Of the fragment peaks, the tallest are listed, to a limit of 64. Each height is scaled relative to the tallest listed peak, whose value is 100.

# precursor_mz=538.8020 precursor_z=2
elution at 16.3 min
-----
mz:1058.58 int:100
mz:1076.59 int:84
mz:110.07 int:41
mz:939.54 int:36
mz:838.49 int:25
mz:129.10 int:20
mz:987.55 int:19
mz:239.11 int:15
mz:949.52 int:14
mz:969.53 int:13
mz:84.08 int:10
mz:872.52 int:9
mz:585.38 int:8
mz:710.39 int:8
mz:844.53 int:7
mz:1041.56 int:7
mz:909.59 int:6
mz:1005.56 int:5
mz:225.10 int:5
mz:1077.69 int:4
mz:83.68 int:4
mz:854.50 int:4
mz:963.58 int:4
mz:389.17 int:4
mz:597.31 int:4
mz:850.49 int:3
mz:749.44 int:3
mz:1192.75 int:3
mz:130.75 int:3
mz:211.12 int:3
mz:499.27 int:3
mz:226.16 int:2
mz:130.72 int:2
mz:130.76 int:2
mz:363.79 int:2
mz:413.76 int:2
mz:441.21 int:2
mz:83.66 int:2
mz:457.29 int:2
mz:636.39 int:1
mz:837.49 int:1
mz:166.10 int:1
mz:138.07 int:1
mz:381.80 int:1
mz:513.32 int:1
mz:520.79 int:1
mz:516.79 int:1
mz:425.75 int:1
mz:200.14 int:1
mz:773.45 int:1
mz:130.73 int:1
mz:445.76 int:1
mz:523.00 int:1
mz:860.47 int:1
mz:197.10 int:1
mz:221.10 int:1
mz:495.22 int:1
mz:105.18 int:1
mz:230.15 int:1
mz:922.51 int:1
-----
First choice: HTKIRHVDA
Match confidence: firm, 99%
Mods: none; Formula: C46H77N17O13; Theoretical neutral mass: 1075.5887 Da; Error: +0.7 ppm; Bonds covered: 8 of 8; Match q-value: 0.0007; Precursor neutral mass: 1075.589 Da; Stretches of unproven order: none
Explained peaks: 1076.59 is p+ | 110.07 is imm H | 939.54 is y_8+ | 838.49 is y_7+ | 987.55 is b_8+ | 239.11 is b_2+ | 969.53 is b_8-H2O+ | 84.08 is imm K-NH3 | 872.52 is b_7+ | 710.39 is y_6+ | 844.53 is a_7+ | 854.50 is b_7-H2O+ | 597.31 is y_5+ | 211.12 is a_2+ | 441.21 is y_4+ | 636.39 is b_5+ | 773.45 is b_6+ | 221.10 is b_2-H2O+ | 922.51 is y_8-NH3+

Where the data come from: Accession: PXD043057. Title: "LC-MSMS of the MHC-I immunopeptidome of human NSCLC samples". The sample was taken from Homo sapiens. Sample details: material: lung tumor tissue; clinical group: non-small cell lung carcinoma; extract: MHC class I immunoprecipitation (W6/32), eluted peptides. Keep in mind that nobody digested this sample with a protease before measuring it. Tandem mass spectra were obtained on orbitrap.